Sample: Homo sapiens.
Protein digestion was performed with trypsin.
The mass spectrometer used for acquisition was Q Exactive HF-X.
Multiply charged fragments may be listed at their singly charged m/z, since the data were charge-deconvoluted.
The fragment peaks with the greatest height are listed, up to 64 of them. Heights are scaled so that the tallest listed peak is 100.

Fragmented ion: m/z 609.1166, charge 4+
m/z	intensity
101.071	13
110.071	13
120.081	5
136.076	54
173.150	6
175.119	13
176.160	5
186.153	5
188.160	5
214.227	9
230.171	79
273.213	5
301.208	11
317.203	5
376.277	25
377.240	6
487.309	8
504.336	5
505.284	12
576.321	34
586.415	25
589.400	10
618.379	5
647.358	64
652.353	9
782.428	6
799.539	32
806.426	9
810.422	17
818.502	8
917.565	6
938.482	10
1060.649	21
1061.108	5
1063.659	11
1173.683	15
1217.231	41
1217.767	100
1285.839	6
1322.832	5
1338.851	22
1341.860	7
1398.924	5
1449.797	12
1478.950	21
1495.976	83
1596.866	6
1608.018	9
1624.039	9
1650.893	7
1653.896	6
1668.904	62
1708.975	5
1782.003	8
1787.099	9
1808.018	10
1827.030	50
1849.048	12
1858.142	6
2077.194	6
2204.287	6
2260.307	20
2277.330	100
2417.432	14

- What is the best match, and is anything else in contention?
  [TMT6plex]-SSTAAYQPIK[TMT6plex]EGRPIK[TMT6plex]
Estimated probability: 0.99

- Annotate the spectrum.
  y1+ = 376.277; y3+ = 586.415; y5+ = 799.539; y7+ = 1285.839; y8+ = 1398.924; y9+ = 1495.976; y10+ = 1624.039; y11+ = 1787.099; y12+ = 1858.142; b1+ = 317.203; b3+ = 505.284; b4+ = 576.321; b5+ = 647.358; b6+ = 810.422; b7+ = 938.482; y9-NH3+ = 1478.950; a6+ = 782.428; parent++ = 1217.231; Imm-Q = 101.071; Imm-Y = 136.076; intact tag = 230.171

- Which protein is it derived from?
  RecQ-like DNA helicase BLM (BLM, P54132), residues 579 to 594.